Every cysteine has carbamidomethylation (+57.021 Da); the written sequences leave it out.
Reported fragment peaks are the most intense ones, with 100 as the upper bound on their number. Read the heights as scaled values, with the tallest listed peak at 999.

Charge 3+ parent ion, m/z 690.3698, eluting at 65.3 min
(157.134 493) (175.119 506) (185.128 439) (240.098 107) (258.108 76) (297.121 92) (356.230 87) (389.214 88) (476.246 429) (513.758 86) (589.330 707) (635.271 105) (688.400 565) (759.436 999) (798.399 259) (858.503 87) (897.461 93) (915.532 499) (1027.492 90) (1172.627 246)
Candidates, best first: {"ALAGAADDLVEQGVAVISVDR": "99%"}
Chemical formula: C88H149N25O32
Calculated monoisotopic mass: 2068.0800 Da
Precursor mass error: +3.6 ppm
Explained intensity: 92%
Bonds covered: 11 of 20
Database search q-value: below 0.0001
Source protein: Inositol ABC transporter, periplasmic inositol-binding protein IbpA (ibpA, A0A0H3C834)
Location: 106-126
Order not shown by the fragments: A1-L2, A3-L9, E11-Q12, V19-D20
Peak annotations: a2 = 157.13 | y1 = 175.12 | b2 = 185.13 | internal-EQ-H2O = 240.10 | internal-EQ = 258.11 | y3 = 389.21 | y4 = 476.25 | y5 = 589.33 | y6 = 688.40 | y7 = 759.44 | b9 = 798.40 | y8 = 858.50 | b10 = 897.46 | y9 = 915.53 | y11 = 1172.63

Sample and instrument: Material from Caulobacter vibrioides was analysed. Enzymatic digestion was performed using trypsin. Which instrument and fragmentation? Q Exactive Plus and HCD.